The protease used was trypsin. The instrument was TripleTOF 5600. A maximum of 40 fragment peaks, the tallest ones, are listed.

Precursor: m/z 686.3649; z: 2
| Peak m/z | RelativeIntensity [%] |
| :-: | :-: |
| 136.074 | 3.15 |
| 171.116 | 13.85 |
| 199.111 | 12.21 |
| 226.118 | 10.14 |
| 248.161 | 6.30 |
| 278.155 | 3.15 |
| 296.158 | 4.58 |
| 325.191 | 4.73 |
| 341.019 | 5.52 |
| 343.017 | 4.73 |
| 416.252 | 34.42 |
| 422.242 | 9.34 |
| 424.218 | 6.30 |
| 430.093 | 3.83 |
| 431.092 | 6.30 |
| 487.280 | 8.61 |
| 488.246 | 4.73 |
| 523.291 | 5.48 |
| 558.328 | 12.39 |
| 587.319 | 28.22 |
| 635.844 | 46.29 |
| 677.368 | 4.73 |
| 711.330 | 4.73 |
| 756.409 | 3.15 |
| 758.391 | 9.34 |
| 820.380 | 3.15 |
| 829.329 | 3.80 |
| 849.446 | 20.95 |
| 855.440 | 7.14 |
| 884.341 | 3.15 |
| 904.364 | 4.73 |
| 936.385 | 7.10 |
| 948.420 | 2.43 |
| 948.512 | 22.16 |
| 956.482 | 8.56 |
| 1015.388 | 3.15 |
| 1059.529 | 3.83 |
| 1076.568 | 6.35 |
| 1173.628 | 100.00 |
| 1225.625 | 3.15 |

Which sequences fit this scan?
TPPQVYQAAPATK (99%)

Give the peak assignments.
248.161: y2, 416.252: y4, 487.280: y5, 558.328: y6, 849.446: y8, 948.512: y9, 1076.568: y10, 1173.628: y11, 587.319: y11^2+, 635.844: y12^2+, 199.111: b2, 296.158: b3, 424.218: b4, 523.291: b5, 956.482: b9, 1225.625: b12, 1059.529: y10-NH3, 278.155: b3-H2O, 171.116: a2, 677.368: precursor-H2O^2+, 226.118: int. PQ, 422.242: int. PPQV, 136.074: immonium Y

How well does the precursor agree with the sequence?
The calculated value is m/z 686.3670, and the resulting error is -3.0 ppm.

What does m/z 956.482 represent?
Peak at m/z 956.482, assigned b9: the first 9 residues (TPPQVYQAA), charge 1+.